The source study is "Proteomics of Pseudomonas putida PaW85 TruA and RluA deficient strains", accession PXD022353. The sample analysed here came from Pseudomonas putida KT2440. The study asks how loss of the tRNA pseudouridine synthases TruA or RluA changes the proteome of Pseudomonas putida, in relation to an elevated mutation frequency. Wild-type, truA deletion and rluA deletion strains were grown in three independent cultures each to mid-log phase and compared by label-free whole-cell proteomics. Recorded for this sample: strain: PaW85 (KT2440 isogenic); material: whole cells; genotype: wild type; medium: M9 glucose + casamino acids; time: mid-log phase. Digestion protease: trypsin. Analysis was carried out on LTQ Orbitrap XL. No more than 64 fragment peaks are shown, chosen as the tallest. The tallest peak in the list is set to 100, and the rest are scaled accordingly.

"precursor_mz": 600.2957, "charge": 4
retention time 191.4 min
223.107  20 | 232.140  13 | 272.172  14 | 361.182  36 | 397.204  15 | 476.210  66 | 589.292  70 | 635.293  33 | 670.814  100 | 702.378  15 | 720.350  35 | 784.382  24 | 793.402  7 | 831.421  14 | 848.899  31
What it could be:
- AESEHYRPVAEAVQELLDEGR (very likely)
PTMs: none | Monoisotopic mass: 2397.1561 Da | Precursor mass error: -1.0 ppm | Intensity explained: 89% | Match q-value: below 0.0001 | Neutral mass: 2397.154 Da | Residues whose order the peaks leave open: A1-E11, G20-R21
Matched peaks:
223.107  20 ? | 232.140  13 y2 | 272.172  14 ? | 361.182  36 y3 | 397.204  15 ? | 476.210  66 y4 | 589.292  70 y5 | 635.293  33 b11^2+ | 670.814  100 b12^2+ | 702.378  15 y6 | 720.350  35 b13^2+ | 784.382  24 b14^2+ | 793.402  7 ? | 831.421  14 y7 | 848.899  31 b15^2+